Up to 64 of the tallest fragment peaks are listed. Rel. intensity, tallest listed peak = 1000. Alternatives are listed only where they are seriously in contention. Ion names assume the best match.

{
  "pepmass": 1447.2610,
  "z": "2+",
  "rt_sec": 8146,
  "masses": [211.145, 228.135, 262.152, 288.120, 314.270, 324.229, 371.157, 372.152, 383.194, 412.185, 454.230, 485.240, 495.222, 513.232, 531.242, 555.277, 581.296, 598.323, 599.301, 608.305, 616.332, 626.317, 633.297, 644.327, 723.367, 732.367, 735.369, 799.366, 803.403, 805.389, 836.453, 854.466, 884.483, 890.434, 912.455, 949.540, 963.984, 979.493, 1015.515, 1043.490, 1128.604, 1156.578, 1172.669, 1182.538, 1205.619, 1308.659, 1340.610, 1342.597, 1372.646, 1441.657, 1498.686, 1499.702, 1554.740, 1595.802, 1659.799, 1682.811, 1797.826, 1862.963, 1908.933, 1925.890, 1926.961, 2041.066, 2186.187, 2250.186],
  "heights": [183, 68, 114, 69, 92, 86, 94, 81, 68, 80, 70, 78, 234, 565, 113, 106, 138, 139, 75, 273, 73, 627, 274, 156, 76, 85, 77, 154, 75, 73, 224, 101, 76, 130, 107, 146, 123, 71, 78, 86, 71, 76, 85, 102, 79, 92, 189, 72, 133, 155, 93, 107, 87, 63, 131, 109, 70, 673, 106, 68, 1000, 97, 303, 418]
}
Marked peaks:
ion	m/z
internal-IP	211.15
internal-TEG	288.12
internal-IPL	324.23
b5-H2O	412.19
b6-H2O	513.23
b6	531.24
a7	616.33
b7-H2O	626.32
b7	644.33
b8-H2O	723.37
y7-CH4SO	735.37
y7	799.37
b9-H2O	836.45
b9	854.47
y8	912.46
b10-H2O	949.54
y18++	963.98
y9-CH4SO	979.49
y9	1043.49
y10	1156.58
y12-CH4SO	1308.66
y12	1372.65
y15-CH4SO	1595.80
y15	1659.80
y18-CH4SO	1862.96
y18-H2O	1908.93
y18	1926.96
y21-CH4SO	2186.19
y21	2250.19
Peptide matches:
#1 AATEGTIPLIPGISTVSELMLGM[Oxidation]DYGLK - high, 90%
PTMs: oxidation on M23 | Formula: C128H213N29O42S2 | Theoretical neutral mass: 2892.4864 Da | Matched intensity: 62% | Backbone bonds with an ion: 10 of 27 | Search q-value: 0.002 | Precursor neutral mass: 2892.507 Da | Stretches of unproven order: A1-T6, P8-L9, P11-I13, S14-V16, S17-E18, G22-K28

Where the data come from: Digestion was done with trypsin. Fragmentation by HCD; spectra measured on Q Exactive HF.